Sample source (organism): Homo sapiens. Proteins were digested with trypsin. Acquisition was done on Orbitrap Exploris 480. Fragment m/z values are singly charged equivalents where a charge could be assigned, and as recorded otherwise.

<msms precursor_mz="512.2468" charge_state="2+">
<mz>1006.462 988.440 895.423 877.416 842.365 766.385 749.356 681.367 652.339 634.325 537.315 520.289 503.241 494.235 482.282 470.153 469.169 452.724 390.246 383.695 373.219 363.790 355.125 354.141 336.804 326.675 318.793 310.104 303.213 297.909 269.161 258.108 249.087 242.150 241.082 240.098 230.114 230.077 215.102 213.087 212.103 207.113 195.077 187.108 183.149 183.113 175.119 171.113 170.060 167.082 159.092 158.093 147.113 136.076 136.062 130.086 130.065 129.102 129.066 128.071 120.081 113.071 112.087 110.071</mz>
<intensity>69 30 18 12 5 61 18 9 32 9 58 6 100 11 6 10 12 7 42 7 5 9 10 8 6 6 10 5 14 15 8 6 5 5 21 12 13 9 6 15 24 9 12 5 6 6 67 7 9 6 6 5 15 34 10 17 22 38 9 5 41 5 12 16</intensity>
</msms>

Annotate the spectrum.
y1+ +R	175.12
y2+ +K	303.21
y3+ +S	390.25
y4+ +F	537.32
y4++	269.16
y5+ +D	652.34
y5++	326.68
y6+ +N	766.39
y6++	383.70
y7+ +E	895.42
b2+ +QE	258.11
y1-NH3+	158.09
y3-NH3+	373.22
y4-NH3+	520.29
y5-H2O+	634.33
y6-NH3+	749.36
y7-H2O+	877.42
b2-H2O+	240.10
b2-NH3+	241.08
b3-H2O+	354.14
b3-NH3+	355.13
b4-H2O+	469.17
b4-NH3+	470.15
a2+	230.11
precursor-H2O++	503.24
int. ND	230.08
imm. R-NH3	112.09
imm. F	120.08

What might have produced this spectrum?
QENDFSKR [near certain, 99%]

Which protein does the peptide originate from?
Acetyl-CoA carboxylase 1 (ACACA, Q13085), residues 270 to 277.

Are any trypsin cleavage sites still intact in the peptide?
1 in total, after K7.

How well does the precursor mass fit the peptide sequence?
With a calculated m/z of 512.2463, the error comes to +0.9 ppm.